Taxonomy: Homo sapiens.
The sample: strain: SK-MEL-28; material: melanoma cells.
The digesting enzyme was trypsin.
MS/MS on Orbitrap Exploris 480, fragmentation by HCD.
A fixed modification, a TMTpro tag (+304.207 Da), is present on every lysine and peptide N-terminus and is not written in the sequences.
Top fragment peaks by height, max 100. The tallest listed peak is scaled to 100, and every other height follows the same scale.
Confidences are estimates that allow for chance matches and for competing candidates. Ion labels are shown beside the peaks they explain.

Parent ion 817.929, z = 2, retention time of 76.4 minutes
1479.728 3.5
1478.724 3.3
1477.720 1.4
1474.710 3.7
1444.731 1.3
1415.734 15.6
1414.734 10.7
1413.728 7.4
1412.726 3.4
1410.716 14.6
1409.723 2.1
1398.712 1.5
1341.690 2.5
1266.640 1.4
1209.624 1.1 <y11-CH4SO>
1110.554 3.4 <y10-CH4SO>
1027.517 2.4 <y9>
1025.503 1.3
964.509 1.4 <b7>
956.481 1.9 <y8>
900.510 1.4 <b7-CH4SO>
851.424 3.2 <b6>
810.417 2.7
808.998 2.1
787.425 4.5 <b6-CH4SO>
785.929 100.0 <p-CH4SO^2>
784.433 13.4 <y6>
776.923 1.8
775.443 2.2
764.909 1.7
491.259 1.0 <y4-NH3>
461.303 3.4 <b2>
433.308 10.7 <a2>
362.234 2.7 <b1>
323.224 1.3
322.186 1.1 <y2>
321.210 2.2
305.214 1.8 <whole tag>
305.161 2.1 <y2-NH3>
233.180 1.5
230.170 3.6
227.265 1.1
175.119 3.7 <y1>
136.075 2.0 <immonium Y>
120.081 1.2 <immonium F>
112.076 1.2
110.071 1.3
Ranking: {"GVM(+15.99)AGDIYSVFR": "secure, 99%"}
Chemical formula: C67[13C]7H116N16[15N]2O21S
Matched intensity: 63%
Backbone bonds with an ion: 8 of 11
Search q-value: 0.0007
Source protein: Perilipin-2 (PLIN2, Q99541)
Location: 347-358
Specificity: one end was not made by the enzyme